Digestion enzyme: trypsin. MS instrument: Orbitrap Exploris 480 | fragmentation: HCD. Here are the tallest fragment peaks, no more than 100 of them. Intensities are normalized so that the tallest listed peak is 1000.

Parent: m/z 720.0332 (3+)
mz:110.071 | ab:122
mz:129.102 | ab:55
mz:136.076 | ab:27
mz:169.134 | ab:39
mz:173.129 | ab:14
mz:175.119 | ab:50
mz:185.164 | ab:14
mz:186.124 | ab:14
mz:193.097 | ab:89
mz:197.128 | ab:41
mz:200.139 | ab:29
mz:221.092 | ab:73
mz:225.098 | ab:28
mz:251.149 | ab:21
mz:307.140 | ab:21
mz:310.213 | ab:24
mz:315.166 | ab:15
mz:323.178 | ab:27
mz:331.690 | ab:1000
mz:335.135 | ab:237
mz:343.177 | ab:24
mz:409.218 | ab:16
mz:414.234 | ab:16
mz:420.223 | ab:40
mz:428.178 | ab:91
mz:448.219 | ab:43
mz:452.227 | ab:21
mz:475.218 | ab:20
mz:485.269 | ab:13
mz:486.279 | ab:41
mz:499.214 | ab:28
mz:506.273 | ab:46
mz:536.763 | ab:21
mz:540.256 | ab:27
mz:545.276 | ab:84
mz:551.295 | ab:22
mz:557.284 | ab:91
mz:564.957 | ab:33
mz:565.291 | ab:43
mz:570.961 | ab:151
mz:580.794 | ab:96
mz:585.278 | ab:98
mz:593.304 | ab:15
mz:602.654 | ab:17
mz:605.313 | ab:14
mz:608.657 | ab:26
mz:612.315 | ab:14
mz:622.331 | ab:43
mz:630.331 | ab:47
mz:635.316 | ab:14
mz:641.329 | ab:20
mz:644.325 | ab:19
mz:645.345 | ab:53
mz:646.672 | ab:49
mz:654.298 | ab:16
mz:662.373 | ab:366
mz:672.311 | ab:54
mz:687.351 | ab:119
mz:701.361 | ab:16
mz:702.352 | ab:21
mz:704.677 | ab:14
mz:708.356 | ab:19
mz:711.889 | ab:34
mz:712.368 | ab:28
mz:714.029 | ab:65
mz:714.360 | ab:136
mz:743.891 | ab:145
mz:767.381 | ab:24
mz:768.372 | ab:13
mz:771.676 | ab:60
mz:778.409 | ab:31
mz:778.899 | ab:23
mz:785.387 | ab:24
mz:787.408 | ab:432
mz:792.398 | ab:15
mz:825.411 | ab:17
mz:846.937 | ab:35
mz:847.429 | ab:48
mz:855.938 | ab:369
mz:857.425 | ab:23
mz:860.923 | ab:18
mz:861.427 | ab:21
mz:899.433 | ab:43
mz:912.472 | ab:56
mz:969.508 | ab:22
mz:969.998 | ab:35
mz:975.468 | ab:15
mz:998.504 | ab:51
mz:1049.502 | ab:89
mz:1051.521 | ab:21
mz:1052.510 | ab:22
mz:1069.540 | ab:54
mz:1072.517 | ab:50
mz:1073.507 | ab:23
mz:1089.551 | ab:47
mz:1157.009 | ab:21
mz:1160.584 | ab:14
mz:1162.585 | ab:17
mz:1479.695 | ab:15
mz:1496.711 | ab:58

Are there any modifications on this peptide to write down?
No, none.

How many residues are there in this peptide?
19 amino acid residues.

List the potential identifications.
GYNIHSLNVAPSQDPRFSR
Est. probability: 0.99

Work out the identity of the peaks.
| m/z | ion |
|---|---|
| 110.07 | imm(H) |
| 136.08 | imm(Y) |
| 175.12 | y1 |
| 193.10 | a2 |
| 221.09 | b2 |
| 225.10 | int HS |
| 251.15 | int IH |
| 307.14 | a3 |
| 315.17 | int SLN |
| 323.18 | y5-NH3^2 |
| 331.69 | y5^2 |
| 335.14 | b3 |
| 409.22 | y3 |
| 414.23 | int SLNV |
| 420.22 | a4 |
| 428.18 | int PSQD |
| 448.22 | b4 |
| 452.23 | int NIHS |
| 536.76 | y9-NH3^2 |
| 545.28 | y9^2 |
| 557.28 | a5 |
| 580.79 | y10^2 |
| 585.28 | b5 |
| 608.66 | y16^3 |
| 630.33 | y11^2 |
| 645.35 | y5-NH3 |
| 646.67 | y17^3 |
| 654.30 | b6-H2O |
| 662.37 | y5 |
| 672.31 | b6 |
| 687.35 | y12^2 |
| 714.03 | precursor-H2O^3 |
| 714.36 | precursor-NH3^3 |
| 743.89 | y13^2 |
| 767.38 | b7-H2O |
| 768.37 | b7-NH3 |
| 778.41 | y14-H2O^2 |
| 778.90 | y14-NH3^2 |
| 785.39 | b7 |
| 787.41 | y14^2 |
| 846.94 | y15-H2O^2 |
| 847.43 | y15-NH3^2 |
| 855.94 | y15^2 |
| 899.43 | b8 |
| 912.47 | y16^2 |
| 969.51 | y17^2 |
| 975.47 | y8-NH3 |
| 998.50 | b9 |
| 1052.51 | b10-NH3 |
| 1069.54 | b10 |
| 1072.52 | y9-NH3 |
| 1089.55 | y9 |
| 1160.58 | y10 |
| 1479.70 | b14-NH3 |
| 1496.71 | b14 |